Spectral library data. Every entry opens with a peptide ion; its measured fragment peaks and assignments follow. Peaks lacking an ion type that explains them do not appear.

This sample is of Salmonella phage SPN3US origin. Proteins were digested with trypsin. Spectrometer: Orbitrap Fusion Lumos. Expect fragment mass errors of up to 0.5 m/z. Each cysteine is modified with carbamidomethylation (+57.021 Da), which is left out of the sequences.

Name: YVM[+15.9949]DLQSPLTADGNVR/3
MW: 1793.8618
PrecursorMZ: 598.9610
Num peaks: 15
136.10 384 Y immonium
175.12 197 y1
235.18 273 a2
263.11 241 b2
445.28 524 y4
471.72 223 y9++
525.29 216 b4
560.31 569 y5
631.31 522 y6
638.36 208 b5
732.35 999 y7
766.42 161 b6
845.45 222 y8
853.37 185 b7
942.47 239 y9
Confidence: 0.99

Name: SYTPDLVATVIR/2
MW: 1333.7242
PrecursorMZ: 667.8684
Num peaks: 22
136.12 164 Y immonium
175.18 139 y1
223.11 643 a2
251.08 503 b2
270.17 84 y2-H2O
288.20 63 y2
352.09 209 b3
387.25 69 y3
488.31 133 y4
492.31 380 y9++
533.84 183 y10-H2O++
542.83 186 y10++
559.33 620 y5
560.29 76 y5 isotope
658.47 522 y6
659.39 78 y6 isotope
771.47 363 y7
847.40 58 b8
886.50 229 y8
983.57 999 y9
984.58 125 y9 isotope
1084.63 130 y10
Confidence: 0.99